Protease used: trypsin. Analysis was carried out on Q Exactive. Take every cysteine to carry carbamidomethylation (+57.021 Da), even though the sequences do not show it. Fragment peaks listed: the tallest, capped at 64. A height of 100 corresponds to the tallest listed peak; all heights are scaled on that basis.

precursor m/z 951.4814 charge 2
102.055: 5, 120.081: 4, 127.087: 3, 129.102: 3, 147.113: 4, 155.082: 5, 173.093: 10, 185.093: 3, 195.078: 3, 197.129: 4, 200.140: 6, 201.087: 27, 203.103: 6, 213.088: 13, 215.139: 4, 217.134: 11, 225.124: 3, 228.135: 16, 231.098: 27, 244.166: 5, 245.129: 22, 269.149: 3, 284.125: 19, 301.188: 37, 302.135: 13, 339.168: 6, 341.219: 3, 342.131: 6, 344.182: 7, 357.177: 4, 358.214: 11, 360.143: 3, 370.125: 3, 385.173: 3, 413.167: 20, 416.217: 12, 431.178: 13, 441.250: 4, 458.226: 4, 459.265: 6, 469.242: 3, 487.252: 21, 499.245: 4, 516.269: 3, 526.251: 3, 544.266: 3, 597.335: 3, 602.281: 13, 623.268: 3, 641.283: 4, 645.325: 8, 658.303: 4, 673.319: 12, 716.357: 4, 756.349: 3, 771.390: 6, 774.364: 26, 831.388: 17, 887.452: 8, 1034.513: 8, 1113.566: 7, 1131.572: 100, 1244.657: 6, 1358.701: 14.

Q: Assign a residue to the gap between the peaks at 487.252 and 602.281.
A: Here the gap is 115.029, a match for aspartate (D) with its residue mass of 115.027.

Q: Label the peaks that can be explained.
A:
147.113 y1
244.166 y2
301.188 y3
416.217 y4
487.252 y5
602.281 y6
673.319 y7
774.364 y8
887.452 y9
1034.513 y10
1131.572 y11
1244.657 y12
1358.701 y13
201.087 b2
302.135 b3
431.178 b4
544.266 b5
658.303 b6
771.390 b7
129.102 y1-H2O
756.349 y8-H2O
1113.566 y11-H2O
284.125 b3-H2O
413.167 b4-H2O
526.251 b5-H2O
641.283 b6-NH3
173.093 a2
516.269 a5
127.087 internal-GP-CO
155.082 internal-GP
197.129 internal-IT-H2O
200.140 internal-IN-CO
203.103 internal-ET-CO
213.088 internal-ET-H2O
215.139 internal-IT
217.134 internal-PF-CO
228.135 internal-IN
231.098 internal-ET
245.129 internal-PF
339.168 internal-EIN-H2O
341.219 internal-INL
342.131 internal-ETE-H2O
344.182 internal-TEI
357.177 internal-EIN
358.214 internal-LPF
360.143 internal-ETE
458.226 internal-TEIN
459.265 internal-PFIT
645.325 internal-PFITAD
102.055 imm E
120.081 imm F

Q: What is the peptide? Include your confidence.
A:
#1 AETEINLPFITADAN(+0.98)GPK [high]

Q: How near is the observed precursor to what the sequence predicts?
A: The expected m/z is 951.4782, making the error +3.4 ppm.